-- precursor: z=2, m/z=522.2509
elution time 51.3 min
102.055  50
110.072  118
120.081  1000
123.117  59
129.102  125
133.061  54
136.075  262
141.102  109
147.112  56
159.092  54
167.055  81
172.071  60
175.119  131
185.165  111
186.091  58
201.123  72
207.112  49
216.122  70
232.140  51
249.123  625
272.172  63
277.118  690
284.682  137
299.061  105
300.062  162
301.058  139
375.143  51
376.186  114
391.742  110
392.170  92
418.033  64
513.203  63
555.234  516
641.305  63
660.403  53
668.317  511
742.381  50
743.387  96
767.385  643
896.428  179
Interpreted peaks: [(102.055, "imm. E"), (120.081, "imm. F"), (136.075, "imm. Y"), (175.119, "y1"), (232.140, "y2"), (249.123, "a2"), (277.118, "b2"), (375.143, "y3-NH3"), (376.186, "b3"), (392.170, "y3"), (555.234, "y4"), (668.317, "y5"), (767.385, "y6"), (896.428, "y7")]
First choice: FEVLYC[Carbamidomethyl]GR - very high
Formula: C47H70N12O13S; Explained intensity: 69%; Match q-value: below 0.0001; Source protein: TBC1 domain family member 4 (Tbc1d4, Q8BYJ6); Species: Mus musculus; Observed mass: 1042.487 Da; Residues whose order the peaks leave open: none

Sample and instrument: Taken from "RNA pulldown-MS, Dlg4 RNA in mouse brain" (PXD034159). Biological source: Mus musculus. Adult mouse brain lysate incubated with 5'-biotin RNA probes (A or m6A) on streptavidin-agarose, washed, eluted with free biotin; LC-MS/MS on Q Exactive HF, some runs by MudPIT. Experimental condition: material: brain lysate; extract: RNA pulldown eluate (biotin elution). The proteins were cleaved with trypsin. The instrument used was Q Exactive HF.